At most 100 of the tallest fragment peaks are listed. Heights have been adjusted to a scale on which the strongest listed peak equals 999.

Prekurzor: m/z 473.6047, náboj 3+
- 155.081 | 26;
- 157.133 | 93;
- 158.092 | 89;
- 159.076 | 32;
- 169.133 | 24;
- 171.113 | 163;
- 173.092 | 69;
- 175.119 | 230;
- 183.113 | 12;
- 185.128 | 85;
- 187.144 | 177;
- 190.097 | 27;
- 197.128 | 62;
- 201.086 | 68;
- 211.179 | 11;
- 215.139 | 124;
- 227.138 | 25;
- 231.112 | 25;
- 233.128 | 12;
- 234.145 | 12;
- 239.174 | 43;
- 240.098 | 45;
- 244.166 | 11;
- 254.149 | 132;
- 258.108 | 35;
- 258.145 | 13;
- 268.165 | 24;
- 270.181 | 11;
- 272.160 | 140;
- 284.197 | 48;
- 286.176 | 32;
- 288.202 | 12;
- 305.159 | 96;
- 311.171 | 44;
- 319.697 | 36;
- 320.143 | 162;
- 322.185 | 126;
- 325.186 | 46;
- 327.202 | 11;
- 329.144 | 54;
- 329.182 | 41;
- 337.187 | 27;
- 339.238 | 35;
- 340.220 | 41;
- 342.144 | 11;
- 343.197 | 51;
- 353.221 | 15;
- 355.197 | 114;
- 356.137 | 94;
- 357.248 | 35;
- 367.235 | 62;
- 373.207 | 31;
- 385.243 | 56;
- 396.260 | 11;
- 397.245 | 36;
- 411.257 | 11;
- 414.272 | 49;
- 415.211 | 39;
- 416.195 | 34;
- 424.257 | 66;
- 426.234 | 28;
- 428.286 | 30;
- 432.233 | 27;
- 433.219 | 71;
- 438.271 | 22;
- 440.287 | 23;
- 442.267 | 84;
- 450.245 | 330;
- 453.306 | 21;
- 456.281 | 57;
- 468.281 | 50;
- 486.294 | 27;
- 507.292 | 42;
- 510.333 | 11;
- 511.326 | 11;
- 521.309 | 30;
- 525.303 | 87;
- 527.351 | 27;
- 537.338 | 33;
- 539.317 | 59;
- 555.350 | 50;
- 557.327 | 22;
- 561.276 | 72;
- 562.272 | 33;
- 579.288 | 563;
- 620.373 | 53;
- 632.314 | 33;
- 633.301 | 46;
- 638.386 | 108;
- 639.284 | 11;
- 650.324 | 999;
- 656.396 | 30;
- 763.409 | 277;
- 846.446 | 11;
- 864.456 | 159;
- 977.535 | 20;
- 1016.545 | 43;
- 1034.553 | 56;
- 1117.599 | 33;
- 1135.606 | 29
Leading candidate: VALTGLTLAEQFR [near certain]
PTMs: none; Molecular formula: C64H107N17O19; Theoretical neutral mass: 1417.7929 Da; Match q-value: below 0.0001; Protein match: ATP synthase subunit beta (atpD, Q5LNP1); Stretches of unproven order: V1-A2
Identified fragments: y5 = 650.324, y4 = 579.288, y3 = 450.245, y6 = 763.409, y1 = 175.119, int LT-CO = 187.144, b2 = 171.113, y7 = 864.456, int LTG = 272.160, int LTG-H2O = 254.149, y2 = 322.185, int LT = 215.139, b7-H2O = 638.386, y2-NH3 = 305.159, int AL-CO = 157.133, y1-NH3 = 158.092, int AL = 185.128, b5 = 442.267, y4-H2O = 561.276, y3-NH3 = 433.219, int AE-CO = 173.092, int AE = 201.086, b5-H2O = 424.257, b4-H2O = 367.235, int LT-H2O = 197.128, y9 = 1034.553, b4 = 385.243, int AEQ = 329.144, int ALTG = 343.197, b6 = 555.350, a5 = 414.272, b3 = 284.197, y5-NH3 = 633.301, int EQ-H2O = 240.098, y9-H2O = 1016.545, int EQ = 258.108, a4 = 357.248, y5-H2O = 632.314, y10-H2O = 1117.599, b6-H2O = 537.338, int ALT = 286.176, int TG = 159.076, y6-H2O^2 = 373.207, b7 = 656.396, y10 = 1135.606, a6 = 527.351, y3-H2O = 432.233, int ALT-H2O = 268.165, y8 = 977.535, y7-H2O = 846.446

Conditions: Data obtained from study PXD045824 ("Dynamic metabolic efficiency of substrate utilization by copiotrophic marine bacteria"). Organisms in this study: Alteromonas macleodii and Ruegeria pomeroyi DSS-3. Experimental condition: strain: DSS-3; material: cells; medium: acetate. Enzyme used for proteolysis: trypsin. MS instrument: Orbitrap Fusion.